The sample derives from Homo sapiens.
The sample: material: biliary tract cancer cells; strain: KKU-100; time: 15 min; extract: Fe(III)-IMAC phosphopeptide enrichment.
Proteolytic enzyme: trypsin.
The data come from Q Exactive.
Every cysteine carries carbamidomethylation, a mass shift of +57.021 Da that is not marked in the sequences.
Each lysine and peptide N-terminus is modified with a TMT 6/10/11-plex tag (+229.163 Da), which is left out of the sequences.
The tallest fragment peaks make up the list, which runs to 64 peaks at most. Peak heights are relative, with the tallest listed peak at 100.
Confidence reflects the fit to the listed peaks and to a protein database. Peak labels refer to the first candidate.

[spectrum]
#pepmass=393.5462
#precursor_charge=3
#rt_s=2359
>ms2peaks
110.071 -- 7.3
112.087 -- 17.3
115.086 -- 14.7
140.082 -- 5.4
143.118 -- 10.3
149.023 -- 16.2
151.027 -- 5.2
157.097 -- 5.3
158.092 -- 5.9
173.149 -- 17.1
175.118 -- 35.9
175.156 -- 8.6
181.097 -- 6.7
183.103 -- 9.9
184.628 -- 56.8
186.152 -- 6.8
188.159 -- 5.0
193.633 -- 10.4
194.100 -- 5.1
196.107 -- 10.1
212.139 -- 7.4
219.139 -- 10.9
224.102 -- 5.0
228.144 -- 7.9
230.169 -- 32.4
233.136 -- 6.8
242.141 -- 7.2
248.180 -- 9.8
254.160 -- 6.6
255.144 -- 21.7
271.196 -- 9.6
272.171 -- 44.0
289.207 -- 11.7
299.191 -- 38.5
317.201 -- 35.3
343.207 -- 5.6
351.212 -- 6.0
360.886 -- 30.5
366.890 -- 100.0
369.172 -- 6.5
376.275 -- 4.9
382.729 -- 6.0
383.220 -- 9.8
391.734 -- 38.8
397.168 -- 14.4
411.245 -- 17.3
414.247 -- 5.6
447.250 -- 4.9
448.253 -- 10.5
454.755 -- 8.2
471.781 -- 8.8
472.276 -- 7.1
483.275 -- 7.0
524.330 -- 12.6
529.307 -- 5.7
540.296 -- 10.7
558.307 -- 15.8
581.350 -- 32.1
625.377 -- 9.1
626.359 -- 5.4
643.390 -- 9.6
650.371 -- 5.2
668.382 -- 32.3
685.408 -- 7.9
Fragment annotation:
112.087	imm. R-NH3
158.092	y1-NH3
175.118	y1
230.169	cleaved tag
254.160	y2-H2O
255.144	y2-NH3
272.171	y2
343.207	y6++
360.886	parent-H3PO4+++
369.172	a1
382.729	y7-H2O++
383.220	y7-NH3++
391.734	y7++
397.168	b1
411.245	y3-NH3
414.247	SGLR internal
483.275	b3-H3PO4
524.330	y4-NH3
540.296	b4-H3PO4
581.350	y5-NH3
668.382	y6-NH3
685.408	y6
Likeliest peptide: S[+79.9663]PSGLRPR, 99%
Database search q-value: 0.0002; Protein: Tuberin (TSC2, P49815)